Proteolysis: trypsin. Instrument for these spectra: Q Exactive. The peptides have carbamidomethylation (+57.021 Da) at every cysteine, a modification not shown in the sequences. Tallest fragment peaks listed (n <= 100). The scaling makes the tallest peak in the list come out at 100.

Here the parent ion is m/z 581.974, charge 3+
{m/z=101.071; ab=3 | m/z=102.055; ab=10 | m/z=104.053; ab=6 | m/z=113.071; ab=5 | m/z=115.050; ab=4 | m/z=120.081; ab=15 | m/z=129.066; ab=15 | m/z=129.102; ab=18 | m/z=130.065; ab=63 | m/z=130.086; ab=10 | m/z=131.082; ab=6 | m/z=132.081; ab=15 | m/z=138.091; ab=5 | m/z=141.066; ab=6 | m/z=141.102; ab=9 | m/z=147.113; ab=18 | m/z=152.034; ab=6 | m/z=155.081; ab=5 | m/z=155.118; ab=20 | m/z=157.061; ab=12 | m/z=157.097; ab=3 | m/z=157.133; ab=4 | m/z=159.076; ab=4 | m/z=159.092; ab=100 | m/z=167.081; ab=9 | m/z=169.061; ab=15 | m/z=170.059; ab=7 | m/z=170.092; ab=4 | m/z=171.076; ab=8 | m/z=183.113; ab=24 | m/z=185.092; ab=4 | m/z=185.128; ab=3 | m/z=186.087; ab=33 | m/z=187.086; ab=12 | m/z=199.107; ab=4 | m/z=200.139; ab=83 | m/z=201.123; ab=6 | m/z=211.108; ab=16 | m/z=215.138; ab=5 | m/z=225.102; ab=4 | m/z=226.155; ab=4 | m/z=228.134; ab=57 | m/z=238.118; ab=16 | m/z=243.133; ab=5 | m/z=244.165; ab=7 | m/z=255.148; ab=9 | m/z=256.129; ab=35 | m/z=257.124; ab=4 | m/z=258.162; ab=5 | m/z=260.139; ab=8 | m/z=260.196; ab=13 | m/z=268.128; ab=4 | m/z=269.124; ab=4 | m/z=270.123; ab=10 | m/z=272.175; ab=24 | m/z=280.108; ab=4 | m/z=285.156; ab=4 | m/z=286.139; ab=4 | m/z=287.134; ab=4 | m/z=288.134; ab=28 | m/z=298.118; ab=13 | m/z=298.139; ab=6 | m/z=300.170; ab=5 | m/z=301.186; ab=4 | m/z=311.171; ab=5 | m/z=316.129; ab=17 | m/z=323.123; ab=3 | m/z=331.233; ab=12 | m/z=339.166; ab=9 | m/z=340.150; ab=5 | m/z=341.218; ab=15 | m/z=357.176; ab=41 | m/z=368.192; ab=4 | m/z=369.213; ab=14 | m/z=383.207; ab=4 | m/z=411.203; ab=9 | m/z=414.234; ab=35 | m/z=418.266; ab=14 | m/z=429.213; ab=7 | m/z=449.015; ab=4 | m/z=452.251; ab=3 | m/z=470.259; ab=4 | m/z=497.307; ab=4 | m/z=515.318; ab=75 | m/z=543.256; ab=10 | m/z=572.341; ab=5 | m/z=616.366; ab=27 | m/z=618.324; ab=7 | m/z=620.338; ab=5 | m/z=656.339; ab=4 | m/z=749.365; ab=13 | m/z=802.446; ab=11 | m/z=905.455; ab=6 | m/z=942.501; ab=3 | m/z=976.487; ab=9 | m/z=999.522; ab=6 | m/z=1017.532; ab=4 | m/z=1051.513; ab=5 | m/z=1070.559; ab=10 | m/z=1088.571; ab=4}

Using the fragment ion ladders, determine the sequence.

The precursor m/z of 581.974 at charge 3+ translates to a neutral mass of 1742.900 Da.

The y ions, taken from the C-terminus, build up from water plus a proton (19.018):
y1 147.113: +128.095 = K
y2 260.196: +113.083 = L/I
y3 331.233: +71.037 = A
y4 418.266: +87.033 = S
y5 515.318: +97.052 = P
y6 616.366: +101.048 = T
y7 802.446: +186.080 = W
y 1017.532: +215.086 = a gap (could be N + T, or Q + S, in either order)
y 1088.571: +71.039 = A
MH+ exceeds the last y ion by 655.34, corresponding to an unread stretch

Here is the b series, read from the N-terminus and starting from a proton (1.007):
b2 228.134: +227.127 = a gap (could be A + R, or L/I + N, or Q + V, in either order)
b3 357.176: +129.042 = E
b4 543.256: +186.080 = W
b5 656.339: +113.083 = L/I

So far the sequence reads [227.127 Da]EWLA[215.086 Da]WTPSALK, with masses in place of the unread parts. L stands for leucine or isoleucine, which have the same mass.

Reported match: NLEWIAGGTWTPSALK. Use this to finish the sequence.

The gap of 227.127 is NL, calculated 227.127.
The gap of 215.086 is GGT, calculated 215.091.
The whole peptide comes to 1742.899 Da, against 1742.900 measured.

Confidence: 99%
What each peak is:
  101.071 AG-CO internal
  102.055 imm. E
  115.050 GG internal
  129.066 AG internal
  129.102 y1-H2O
  130.086 y1-NH3
  131.082 GT-CO internal
  141.066 GT-H2O internal
  147.113 y1
  157.097 PS-CO internal
  157.133 IA-CO internal
  159.076 GT internal
  159.092 imm. W
  167.081 PS-H2O internal
  185.092 PS internal
  185.128 IA internal
  199.107 TP internal
  200.139 a2
  201.123 y4-NH3^2+
  211.108 b2-NH3
  215.138 LE-CO internal
  228.134 b2
  238.118 PSA-H2O internal
  243.133 LE internal
  256.129 PSA internal
  258.162 y5^2+
  260.139 TW-CO internal
  260.196 y2
  268.128 TPS-H2O internal
  270.123 TW-H2O internal
  286.139 TPS internal
  287.134 AGGT internal
  288.134 TW internal
  298.118 EW-H2O internal
  300.170 y6-NH3^2+
  316.129 EW internal
  331.233 y3
  339.166 b3-H2O
  340.150 b3-NH3
  357.176 b3
  369.213 PSAL internal
  411.203 LEW-H2O internal
  418.266 y4
  429.213 LEW internal
  452.251 y8^2+
  497.307 y5-H2O
  515.318 y5
  543.256 b4
  616.366 y6
  656.339 b5
  802.446 y7
  942.501 y9-H2O
  999.522 y10-H2O
  1017.532 y10
  1070.559 y11-H2O
  1088.571 y11
Probable second peptide in the scan: GQAGVM[Oxidation]GFPGPK, charge 2, m/z 581.29; its peaks: b2 186.087, y2 244.165, b3 257.124, y3 301.186, y7 749.365, y9 905.455, y10 976.487